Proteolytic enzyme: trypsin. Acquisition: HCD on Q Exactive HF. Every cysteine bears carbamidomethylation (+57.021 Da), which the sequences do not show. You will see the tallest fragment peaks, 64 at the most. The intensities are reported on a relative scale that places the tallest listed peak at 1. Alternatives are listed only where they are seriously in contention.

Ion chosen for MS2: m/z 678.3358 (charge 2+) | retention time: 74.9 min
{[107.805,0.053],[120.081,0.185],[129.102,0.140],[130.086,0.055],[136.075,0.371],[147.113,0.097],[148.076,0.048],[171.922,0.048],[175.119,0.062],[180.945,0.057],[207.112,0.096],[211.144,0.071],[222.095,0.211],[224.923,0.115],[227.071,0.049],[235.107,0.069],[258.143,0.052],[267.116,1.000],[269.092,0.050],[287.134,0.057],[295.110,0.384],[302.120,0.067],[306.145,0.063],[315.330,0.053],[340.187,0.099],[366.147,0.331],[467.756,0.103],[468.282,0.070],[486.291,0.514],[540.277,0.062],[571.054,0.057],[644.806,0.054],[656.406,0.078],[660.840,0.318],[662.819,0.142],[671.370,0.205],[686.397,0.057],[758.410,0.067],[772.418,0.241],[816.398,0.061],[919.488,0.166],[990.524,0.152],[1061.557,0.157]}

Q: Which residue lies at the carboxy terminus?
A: K (lysine).

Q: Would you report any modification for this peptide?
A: Negative.

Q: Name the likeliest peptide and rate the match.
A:
  MYAAFTGQPLEK (99%)

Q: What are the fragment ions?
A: {"120.081": "Imm-F", "129.102": "y1-18", "130.086": "y1-17", "136.075": "Imm-Y", "147.113": "y1", "207.112": "int. YA-28", "211.144": "int. PL", "235.107": "int. YA", "258.143": "y2-18", "267.116": "a2", "287.134": "int. TGQ", "295.110": "b2", "306.145": "int. YAA", "340.187": "int. PLE", "366.147": "b3", "468.282": "y4-18", "486.291": "y4", "671.370": "y6", "772.418": "y7", "919.488": "y8", "990.524": "y9", "1061.557": "y10"}

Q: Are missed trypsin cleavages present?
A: No missed cleavages.

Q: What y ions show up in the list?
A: y1, y4, y6, y7, y8, y9 and y10.

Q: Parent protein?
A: ATP-dependent Clp protease proteolytic subunit 6, chloroplastic (CLPP6, Q9SAA2, Arabidopsis thaliana), residues 230 to 241 (not unique: other genes encoding it, 2).

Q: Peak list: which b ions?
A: b2 and b3.